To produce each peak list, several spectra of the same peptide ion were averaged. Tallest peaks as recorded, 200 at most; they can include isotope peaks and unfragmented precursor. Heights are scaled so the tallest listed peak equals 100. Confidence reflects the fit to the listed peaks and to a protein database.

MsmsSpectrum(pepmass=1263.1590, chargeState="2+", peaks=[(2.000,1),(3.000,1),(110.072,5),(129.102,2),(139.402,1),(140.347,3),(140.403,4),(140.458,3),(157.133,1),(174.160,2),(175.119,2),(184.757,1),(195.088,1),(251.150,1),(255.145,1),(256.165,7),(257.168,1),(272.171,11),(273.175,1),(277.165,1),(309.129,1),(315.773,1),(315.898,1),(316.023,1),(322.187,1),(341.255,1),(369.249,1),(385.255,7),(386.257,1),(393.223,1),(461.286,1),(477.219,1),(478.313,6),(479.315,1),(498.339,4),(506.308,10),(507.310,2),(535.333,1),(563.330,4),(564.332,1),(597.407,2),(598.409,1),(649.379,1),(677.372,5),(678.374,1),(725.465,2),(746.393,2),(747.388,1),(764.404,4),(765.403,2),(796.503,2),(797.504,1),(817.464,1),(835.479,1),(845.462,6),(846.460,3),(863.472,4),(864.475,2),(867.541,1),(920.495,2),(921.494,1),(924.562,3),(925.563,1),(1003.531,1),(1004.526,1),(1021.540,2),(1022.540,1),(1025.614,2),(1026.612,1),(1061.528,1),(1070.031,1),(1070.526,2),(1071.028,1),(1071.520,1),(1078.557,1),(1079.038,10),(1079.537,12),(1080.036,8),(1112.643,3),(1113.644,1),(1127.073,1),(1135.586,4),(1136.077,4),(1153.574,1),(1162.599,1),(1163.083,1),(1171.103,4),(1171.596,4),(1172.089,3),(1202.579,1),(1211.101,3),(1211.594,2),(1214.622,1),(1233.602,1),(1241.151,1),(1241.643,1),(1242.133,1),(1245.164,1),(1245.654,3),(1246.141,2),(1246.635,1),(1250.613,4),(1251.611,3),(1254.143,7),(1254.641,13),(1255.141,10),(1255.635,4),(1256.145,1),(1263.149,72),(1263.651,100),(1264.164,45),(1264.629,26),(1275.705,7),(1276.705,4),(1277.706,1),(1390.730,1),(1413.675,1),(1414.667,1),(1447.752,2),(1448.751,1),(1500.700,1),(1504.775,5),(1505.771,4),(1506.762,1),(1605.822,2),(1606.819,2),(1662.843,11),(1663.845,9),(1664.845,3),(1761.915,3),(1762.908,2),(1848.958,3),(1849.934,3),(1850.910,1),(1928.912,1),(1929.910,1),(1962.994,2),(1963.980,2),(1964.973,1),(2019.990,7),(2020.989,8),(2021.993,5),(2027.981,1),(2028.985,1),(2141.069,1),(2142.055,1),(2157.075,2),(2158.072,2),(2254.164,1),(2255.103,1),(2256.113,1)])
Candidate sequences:
* AIALHGNSVGTGGDYSTGAAQVILPR [99%]
Bonds covered: 24 of 25 | Species: Escherichia coli | Order not shown by the fragments: A1-I2
Fragment matches:
  175.12 y1
  272.17 y2
  385.26 y3
  498.34 y4
  597.41 y5
  725.47 y6
  796.50 y7
  867.54 y8
  924.56 y9
  1025.61 y10
  1112.64 y11
  1275.71 y12
  1390.73 y13
  1447.75 y14
  1504.78 y15
  1605.82 y16
  1662.84 y17
  1761.92 y18
  1848.96 y19
  1962.99 y20
  2157.08 y22
  1079.04 y22(2+)
  1171.10 y24(2+)
  256.17 b3
  369.25 b4
  506.31 b5
  563.33 b6
  677.37 b7
  764.40 b8
  863.47 b9
  920.50 b10
  1021.54 b11
  1078.56 b12
  1135.59 b13
  1250.61 b14
  1413.68 b15
  1500.70 b16
  1928.91 b21
  2027.98 b22
  2141.07 b23
  2254.16 b24
  255.15 y2-NH3
  1070.03 y22-H2O(2+)
  1070.53 y22-NH3(2+)
  1127.07 y23-NH3(2+)
  746.39 b8-H2O
  845.46 b9-H2O
  1003.53 b11-H2O
  1061.53 b12-NH3
  157.13 a2
  341.26 a4
  478.31 a5
  535.33 a6
  649.38 a7
  835.48 a9
  1254.14 p-H2O(2+)
  1254.64 p-NH3(2+)
  1263.15 p(2+)
  195.09 int. HG
  251.15 int. LH
  309.13 int. HGN
  322.19 int. ALH
  110.07 imm. H
  257.17 b3 isotope
  273.18 y2 isotope
  386.26 y3 isotope
  479.32 a5 isotope
  507.31 b5 isotope
  564.33 b6 isotope
  598.41 y5 isotope
  678.37 b7 isotope
  747.39 b8-H2O isotope
  765.40 b8 isotope
  797.50 y7 isotope
  846.46 b9-H2O isotope
  864.48 b9 isotope
  921.49 b10 isotope
  925.56 y9 isotope
  1004.53 b11-H2O isotope
  1022.54 b11 isotope
  1026.61 y10 isotope
  1071.03 y22-NH3(2+) isotope
  1071.52 y22-NH3(2+) 2nd isotope
  1079.54 y22(2+) isotope
  1080.04 y22(2+) 2nd isotope
  1113.64 y11 isotope
  1171.60 y24(2+) isotope
  1172.09 y24(2+) 2nd isotope
  1251.61 b14 isotope
  1255.14 p-NH3(2+) isotope
  1255.64 p-NH3(2+) 2nd isotope
  1256.15 p-NH3(2+) 3rd isotope
  1263.65 p(2+) isotope
  1264.16 p(2+) 2nd isotope
  1276.71 y12 isotope
  1277.71 y12 2nd isotope
  1414.67 b15 isotope
  1448.75 y14 isotope
  1505.77 y15 isotope
  1506.76 y15 2nd isotope
  1606.82 y16 isotope
  1663.85 y17 isotope
  1664.85 y17 2nd isotope
  1762.91 y18 isotope
  1849.93 y19 isotope
  1850.91 y19 2nd isotope
  1929.91 b21 isotope
  1963.98 y20 isotope
  1964.97 y20 2nd isotope
  2028.99 b22 isotope
  2142.06 b23 isotope
  2158.07 y22 isotope

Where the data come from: Material from Escherichia coli was analysed. Precursor fragmentation: HCD.